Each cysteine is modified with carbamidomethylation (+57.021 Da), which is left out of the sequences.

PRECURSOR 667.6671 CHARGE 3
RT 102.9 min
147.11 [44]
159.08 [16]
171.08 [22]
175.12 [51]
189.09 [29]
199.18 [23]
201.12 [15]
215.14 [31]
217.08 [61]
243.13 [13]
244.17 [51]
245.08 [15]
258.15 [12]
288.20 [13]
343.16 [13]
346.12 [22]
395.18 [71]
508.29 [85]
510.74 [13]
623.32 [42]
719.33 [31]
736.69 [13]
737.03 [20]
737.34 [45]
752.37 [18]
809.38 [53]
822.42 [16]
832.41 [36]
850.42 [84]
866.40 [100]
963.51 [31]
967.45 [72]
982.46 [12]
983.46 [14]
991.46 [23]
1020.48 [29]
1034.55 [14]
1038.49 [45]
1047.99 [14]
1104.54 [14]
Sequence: AWHPSGTIIATGGEDGYIR (prob. 99%)
Explained intensity: 76%
Bond coverage: 12 of 18
Protein: Eukaryotic translation initiation factor 3 subunit I (eif-3.I, Q965S8)
Residues: 294-312
Species: Caenorhabditis elegans
Precursor neutral mass: 1999.979 Da
Cleavage: one end was not made by the enzyme
Residues the ladder does not order: A1-H3, P4-T7, G16-Y17
Marked peaks: 159.08 = internal GT; 175.12 = y1; 189.09 = b3-H2O²⁺; 215.14 = internal TI; 217.08 = internal ED-CO; 245.08 = internal ED; 288.20 = y2; 343.16 = internal PSGT; 395.18 = b3; 508.29 = y4; 510.74 = y10-H2O²⁺; 623.32 = y5; 719.33 = b7-H2O; 737.34 = b7; 752.37 = y6; 809.38 = y7; 822.42 = a8; 832.41 = b8-H2O; 850.42 = b8; 866.40 = y8; 963.51 = b9; 967.45 = y9; 1020.48 = y10-H2O; 1034.55 = b10; 1038.49 = y10

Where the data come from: Species listed for the study: Caenorhabditis elegans and Homo sapiens. The protease here was trypsin. Precursors were fragmented using HCD; instrument: Q Exactive HF.